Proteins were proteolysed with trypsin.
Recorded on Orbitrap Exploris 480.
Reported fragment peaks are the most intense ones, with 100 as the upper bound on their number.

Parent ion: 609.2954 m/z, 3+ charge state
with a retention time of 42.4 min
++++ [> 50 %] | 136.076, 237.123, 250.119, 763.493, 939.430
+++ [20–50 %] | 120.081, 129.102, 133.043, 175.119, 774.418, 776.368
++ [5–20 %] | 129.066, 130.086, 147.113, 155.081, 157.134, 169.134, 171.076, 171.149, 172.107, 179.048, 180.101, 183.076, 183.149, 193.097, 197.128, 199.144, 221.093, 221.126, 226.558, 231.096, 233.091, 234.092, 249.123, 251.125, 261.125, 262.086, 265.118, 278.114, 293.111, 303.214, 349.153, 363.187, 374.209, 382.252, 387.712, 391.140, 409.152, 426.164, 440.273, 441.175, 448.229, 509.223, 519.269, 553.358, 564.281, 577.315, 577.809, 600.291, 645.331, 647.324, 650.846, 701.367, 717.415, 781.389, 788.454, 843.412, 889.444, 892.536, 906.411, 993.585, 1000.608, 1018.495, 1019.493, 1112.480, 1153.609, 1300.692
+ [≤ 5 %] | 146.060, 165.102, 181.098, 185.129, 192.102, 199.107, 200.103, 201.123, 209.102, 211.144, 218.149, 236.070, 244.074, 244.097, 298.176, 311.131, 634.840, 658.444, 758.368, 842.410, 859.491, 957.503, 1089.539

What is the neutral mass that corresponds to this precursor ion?
1824.864 Da [(m/z − 1.00728) × 3].

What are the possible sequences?
TYC[Carbamidomethyl]TFC[Carbamidomethyl]TEPLLHKR
Confidence: confident, 99%

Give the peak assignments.
120.081 = immonium F; 133.043 = immonium C(cam); 136.076 = immonium Y; 175.119 = y1+; 237.123 = a2+; 265.118 = b2+; 303.214 = y2+; 382.252 = y6++; 409.152 = internal C[Carbamidomethyl]TF; 440.273 = y3+; 553.358 = y4+; 577.315 = y9++; 650.846 = y10++; 701.367 = y11++; 763.493 = y6+; 781.389 = y12++; 892.536 = y7+; 993.585 = y8+; 1153.609 = y9+; 1300.692 = y10+

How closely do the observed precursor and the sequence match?
The calculated m/z is 609.2956, so the error is -0.4 ppm.

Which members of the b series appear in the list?
b2.